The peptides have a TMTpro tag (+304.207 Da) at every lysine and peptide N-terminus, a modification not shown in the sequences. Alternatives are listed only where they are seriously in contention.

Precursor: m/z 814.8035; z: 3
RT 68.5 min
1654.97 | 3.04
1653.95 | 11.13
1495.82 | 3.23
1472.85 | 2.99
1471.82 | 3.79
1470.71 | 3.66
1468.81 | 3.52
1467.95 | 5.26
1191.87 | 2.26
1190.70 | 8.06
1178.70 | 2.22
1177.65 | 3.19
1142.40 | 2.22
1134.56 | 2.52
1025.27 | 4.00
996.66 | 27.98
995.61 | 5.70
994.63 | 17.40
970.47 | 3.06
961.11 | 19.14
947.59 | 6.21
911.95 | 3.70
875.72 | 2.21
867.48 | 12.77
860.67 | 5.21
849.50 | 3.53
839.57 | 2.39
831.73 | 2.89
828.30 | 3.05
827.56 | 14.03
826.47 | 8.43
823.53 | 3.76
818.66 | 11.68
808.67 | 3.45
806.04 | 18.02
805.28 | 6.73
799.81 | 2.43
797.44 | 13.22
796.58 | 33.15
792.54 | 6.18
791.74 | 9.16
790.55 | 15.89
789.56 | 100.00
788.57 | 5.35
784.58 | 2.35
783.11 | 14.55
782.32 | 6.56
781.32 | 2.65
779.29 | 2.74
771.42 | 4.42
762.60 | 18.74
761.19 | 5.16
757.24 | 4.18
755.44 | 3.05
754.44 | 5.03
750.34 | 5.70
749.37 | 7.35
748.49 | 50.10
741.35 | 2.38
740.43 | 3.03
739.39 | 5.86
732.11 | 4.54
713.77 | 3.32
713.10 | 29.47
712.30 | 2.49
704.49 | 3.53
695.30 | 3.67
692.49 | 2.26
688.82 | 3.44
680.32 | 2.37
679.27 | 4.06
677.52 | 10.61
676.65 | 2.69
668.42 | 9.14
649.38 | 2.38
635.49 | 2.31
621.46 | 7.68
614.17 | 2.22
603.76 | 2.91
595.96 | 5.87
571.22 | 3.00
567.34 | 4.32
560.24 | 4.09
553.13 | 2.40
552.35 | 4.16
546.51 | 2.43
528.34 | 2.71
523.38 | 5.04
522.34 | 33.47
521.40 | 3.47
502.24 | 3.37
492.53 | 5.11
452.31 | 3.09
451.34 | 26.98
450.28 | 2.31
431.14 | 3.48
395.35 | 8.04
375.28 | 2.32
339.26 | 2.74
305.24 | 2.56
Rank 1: TVYSAPAPVYAASAPAVAK, near certain
Modified residues: only the fixed ones | Calculated mass: 2441.3815 Da | Precursor error: +2.9 ppm | Matched intensity: 56% | From protein: MIP24391p (Dmel\CG8541, Q9VS76) | Residues: 195-213 | Measured neutral mass: 2441.389 Da | Stretches of unproven order: T1-Y3, S4-A5, P6-A7, P8-V9
Identified fragments:
451.34  y1
522.34  y2
621.46  y3
692.49  y4
789.56  y5
395.35  y5 2+
860.67  y6
947.59  y7
668.42  b3
826.47  b5
994.63  b7
1190.70  b9
595.96  b9 2+
677.52  b10 2+
713.10  b11 2+
1495.82  b12
748.49  b12 2+
1653.95  b14
827.56  b14 2+
996.66  b18 2+
783.11  b13-H2O 2+
818.66  b14-H2O 2+
452.31  y1 M+1
523.38  y2 M+1
790.55  y5 M+1
995.61  b7 M+1
1191.87  b9 M+1
1654.97  b14 M+1

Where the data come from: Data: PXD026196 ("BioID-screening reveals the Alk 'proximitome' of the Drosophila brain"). The material is from Drosophila melanogaster. Recorded for this sample: material: larval brain; extract: streptavidin pull-down of biotinylated proteins. The protease used was trypsin. MS2 spectra: CID, acquired on Orbitrap Fusion Lumos. The fragment scans are low resolution (about ±0.5 m/z).